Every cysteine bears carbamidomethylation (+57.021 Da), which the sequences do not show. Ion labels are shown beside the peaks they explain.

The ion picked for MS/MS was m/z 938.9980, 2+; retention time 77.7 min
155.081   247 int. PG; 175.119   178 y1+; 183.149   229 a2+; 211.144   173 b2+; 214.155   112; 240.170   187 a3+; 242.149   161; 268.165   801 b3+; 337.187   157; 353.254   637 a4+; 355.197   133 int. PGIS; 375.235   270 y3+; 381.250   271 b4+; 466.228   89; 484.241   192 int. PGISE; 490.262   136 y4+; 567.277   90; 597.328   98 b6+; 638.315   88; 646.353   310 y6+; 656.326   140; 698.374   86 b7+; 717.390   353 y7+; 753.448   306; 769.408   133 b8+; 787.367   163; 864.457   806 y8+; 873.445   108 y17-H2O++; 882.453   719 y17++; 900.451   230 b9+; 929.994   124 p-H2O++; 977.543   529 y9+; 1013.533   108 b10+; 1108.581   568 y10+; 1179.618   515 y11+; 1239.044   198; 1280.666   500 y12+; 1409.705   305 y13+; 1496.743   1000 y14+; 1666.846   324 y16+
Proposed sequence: LPGISETAMIFAGVDVTR
Probability correct: 0.99
Close rivals: none found
Chemical formula: C83H137N21O26S
Calculated monoisotopic mass: 1875.9764 Da
Mass error: +2.7 ppm
Intensity explained: 87%
Bonds covered: 15 of 17
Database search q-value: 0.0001
Organism: Psylliodes chrysocephalus
Measured neutral mass: 1875.981 Da
Stretches of unproven order: G13-V14, V16-T17

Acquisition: Origin (species): Psylliodes chrysocephalus. Experimental condition: material: whole body, adult females (pool of 4). The peptides come from proteins digested with trypsin. Precursors were fragmented using HCD; instrument: Q Exactive.